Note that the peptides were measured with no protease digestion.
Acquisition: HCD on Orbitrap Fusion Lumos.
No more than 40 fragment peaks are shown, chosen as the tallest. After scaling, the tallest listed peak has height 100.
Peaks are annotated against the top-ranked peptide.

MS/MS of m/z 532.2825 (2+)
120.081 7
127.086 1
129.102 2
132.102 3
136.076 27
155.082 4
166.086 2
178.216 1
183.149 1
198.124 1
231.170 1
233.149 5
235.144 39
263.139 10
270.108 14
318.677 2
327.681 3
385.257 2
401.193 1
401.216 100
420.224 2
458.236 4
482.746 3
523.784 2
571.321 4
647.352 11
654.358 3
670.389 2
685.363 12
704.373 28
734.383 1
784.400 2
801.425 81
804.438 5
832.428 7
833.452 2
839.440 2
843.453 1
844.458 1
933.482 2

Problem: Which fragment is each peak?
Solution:
* 166.086 = y1
* 647.352 = y5
* 704.373 = y6
* 801.425 = y7
* 401.216 = y7(2+)
* 482.746 = y8(2+)
* 263.139 = b2
* 784.400 = y7-17
* 235.144 = a2
* 127.086 = int. PG-28
* 155.082 = int. PG
* 270.108 = int. PGD
* 120.081 = imm. F
* 136.076 = imm. Y

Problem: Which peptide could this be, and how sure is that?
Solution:
1. VYPGDPLRF 99%

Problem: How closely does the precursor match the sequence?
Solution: Against the calculated m/z of 532.2822, the error is +0.6 ppm.

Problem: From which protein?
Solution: tRNA-splicing endonuclease subunit Sen34 (TSEN34, Q9BSV6), residues 246 to 254.

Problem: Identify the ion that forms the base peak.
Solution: The peak at m/z 401.216 belongs to y7(2+), i.e. the last 7 residues (PGDPLRF), charge 2+.

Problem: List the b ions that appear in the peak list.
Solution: b2.